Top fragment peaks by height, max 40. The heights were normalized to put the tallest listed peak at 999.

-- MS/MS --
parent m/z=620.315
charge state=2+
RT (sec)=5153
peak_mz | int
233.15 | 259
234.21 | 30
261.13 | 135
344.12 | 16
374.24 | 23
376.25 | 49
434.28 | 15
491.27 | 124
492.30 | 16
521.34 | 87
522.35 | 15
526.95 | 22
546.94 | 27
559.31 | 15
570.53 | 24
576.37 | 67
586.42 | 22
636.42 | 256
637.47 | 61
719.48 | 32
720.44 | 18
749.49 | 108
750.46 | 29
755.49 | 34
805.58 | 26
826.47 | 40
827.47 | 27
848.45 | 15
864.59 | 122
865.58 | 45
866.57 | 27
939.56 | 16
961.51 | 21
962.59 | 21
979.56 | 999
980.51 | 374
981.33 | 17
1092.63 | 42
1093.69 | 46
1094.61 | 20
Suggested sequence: FIDDIDFLNK (almost certain, 99%)
Molecular formula: C58H86N12O18
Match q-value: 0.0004
Protein's organism: Mesomycoplasma hyopneumoniae
Observed mass: 1238.615 Da
Residues whose order the peaks leave open: none
Annotated peaks:
y2: 261.13
y3: 374.24
y4: 521.34
y5: 636.42
y6: 749.49
y7: 864.59
y8: 979.56
y9: 1092.63
y9 2+: 546.94
b3: 376.25
b4: 491.27
b6: 719.48
b9: 1093.69
b5-H2O: 586.42
b7-H2O: 848.45
a2: 233.15
a5: 576.37
b4 isotope: 492.30
y4 isotope: 522.35
y5 isotope: 637.47
b6 isotope: 720.44
y6 isotope: 750.46
y7 isotope: 865.58
y8 isotope: 980.51
b9 isotope: 1094.61

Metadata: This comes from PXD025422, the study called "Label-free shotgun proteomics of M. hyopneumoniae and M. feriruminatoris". The study's record names Mesomycoplasma hyopneumoniae 232 and Mycoplasma feriruminatoris. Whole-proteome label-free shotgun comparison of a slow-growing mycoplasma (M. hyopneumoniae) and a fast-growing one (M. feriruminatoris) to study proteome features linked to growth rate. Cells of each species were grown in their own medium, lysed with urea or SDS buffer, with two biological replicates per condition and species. Cleaved with trypsin. Recorded with CID fragmentation (instrument: LTQ Orbitrap Velos). Fragment masses are of low resolution, good to about 0.5 m/z.